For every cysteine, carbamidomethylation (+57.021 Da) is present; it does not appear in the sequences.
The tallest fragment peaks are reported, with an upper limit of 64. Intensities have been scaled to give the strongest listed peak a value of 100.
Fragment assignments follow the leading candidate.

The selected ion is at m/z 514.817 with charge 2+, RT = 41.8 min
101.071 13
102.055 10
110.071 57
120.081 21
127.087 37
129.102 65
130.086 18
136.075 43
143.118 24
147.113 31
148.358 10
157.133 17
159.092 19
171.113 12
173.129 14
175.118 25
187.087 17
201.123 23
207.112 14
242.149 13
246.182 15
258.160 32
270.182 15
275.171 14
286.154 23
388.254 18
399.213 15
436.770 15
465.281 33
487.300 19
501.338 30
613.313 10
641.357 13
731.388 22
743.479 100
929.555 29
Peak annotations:
- 743.479: y5+
- 129.102: y1-H2O+
- 465.281: y6++
- 258.160: a2+
- 147.113: y1+
- 501.338: y4+
- 929.555: y6+
- 286.154: b2+
- 159.092: immonium W
- 130.086: y1-NH3+
- 388.254: y3+
- 275.171: y2+
- 101.071: immonium Q
Possible identities: {"VWK[GG]ILQK": 0.99}
Chemical formula: C49H81N13O11 | Theoretical neutral mass: 1027.6179 Da | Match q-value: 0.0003 | Residues whose order the peaks leave open: none

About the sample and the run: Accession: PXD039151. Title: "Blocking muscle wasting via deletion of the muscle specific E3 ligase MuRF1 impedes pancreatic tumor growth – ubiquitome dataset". The sample derives from Mus musculus. Tibialis anterior muscles pooled per group (3-6 mice), proteins extracted and trypsin digested, diGly (K-ε-GG) peptides enriched with the PTMScan Ubiquitin Remnant Motif kit, LC-MS/MS on Orbitrap Fusion Lumos. The protease used was trypsin. Fragmentation was carried out by HCD, with Orbitrap Fusion Lumos as the instrument.